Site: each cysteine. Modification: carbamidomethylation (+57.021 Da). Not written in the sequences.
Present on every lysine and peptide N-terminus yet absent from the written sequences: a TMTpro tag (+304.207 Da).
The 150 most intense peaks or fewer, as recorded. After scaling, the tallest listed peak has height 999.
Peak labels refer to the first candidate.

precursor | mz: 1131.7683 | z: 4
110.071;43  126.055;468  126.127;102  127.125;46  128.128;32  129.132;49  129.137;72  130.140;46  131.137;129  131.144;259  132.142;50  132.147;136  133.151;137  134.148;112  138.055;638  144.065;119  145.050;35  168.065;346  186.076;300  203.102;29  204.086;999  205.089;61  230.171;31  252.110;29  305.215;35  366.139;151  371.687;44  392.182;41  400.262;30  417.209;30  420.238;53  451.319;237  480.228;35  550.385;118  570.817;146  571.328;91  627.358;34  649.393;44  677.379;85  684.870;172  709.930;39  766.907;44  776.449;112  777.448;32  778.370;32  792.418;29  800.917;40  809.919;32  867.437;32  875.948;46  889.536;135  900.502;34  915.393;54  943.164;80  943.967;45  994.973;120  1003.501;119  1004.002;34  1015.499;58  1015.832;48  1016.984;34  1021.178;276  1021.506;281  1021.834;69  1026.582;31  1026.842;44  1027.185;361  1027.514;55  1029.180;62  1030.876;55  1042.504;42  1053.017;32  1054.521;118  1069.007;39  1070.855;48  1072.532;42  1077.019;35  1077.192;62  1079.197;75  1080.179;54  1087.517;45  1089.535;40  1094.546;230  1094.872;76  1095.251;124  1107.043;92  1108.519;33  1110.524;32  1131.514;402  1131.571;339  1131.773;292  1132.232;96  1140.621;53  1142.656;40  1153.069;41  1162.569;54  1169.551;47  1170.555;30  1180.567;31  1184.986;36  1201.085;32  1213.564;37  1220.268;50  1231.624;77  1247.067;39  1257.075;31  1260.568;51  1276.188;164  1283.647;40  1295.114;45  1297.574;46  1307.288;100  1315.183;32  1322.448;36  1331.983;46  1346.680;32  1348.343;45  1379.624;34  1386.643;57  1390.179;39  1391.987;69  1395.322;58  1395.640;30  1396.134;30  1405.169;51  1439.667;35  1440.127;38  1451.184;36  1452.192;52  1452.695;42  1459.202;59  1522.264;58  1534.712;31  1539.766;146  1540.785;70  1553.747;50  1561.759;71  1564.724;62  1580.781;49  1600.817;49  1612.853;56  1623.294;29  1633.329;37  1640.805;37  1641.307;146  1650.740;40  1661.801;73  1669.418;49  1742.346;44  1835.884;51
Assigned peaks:
mz,ion
110.071,imm H
126.127,reporter
127.125,reporter
128.128,reporter
129.132,reporter
129.137,reporter
130.140,reporter
131.137,reporter
131.144,reporter
132.142,reporter
132.147,reporter
133.151,reporter
134.148,reporter
138.055,HexNAc fragment
144.065,HexNAc fragment
168.065,HexNAc-2H2O
186.076,HexNAc-H2O
204.086,HexNAc
205.089,HexNAc isotope
305.215,whole tag
366.139,HexHexNAc
392.182,internal-LDY
420.238,b1
451.319,y1
550.385,y2
570.817,b8^2+
627.358,b9^2+
677.379,b4
684.870,b10^2+
776.449,b5
777.448,b5 isotope
800.917,b12-18^2+
889.536,b6
943.967,b15-18^2+
994.973,b16-17^2+
1003.501,b16^2+
1004.002,b16^2+ isotope
1026.842,Y0^3+
1077.019,b17^2+
1094.546,Y1^3+
1094.872,Y1^3+ isotope
1131.514,precursor^4+
1131.773,precursor^4+ isotope
1140.621,b8
1231.624,y8
1539.766,Y0^2+
1600.817,b12-18
1641.307,Y1^2+
Match: DGSIVIHNLDYSDNGTFTCDVK plus an N-glycan near 1445 Da; its composition is open, taking the precursor as the M+1 isotope peak
Estimated confidence: strong, 90%
Precursor neutral mass: 4523.044 Da

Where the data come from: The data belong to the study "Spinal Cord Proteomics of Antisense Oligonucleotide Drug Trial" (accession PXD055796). organism=Homo sapiens. The sample: run type: fraction series; material: spinal cord tissue; extract: high-pH reversed-phase peptide fraction; fraction: 60. Digestion was done with trypsin. Instrument = Orbitrap Astral; fragmentation = HCD.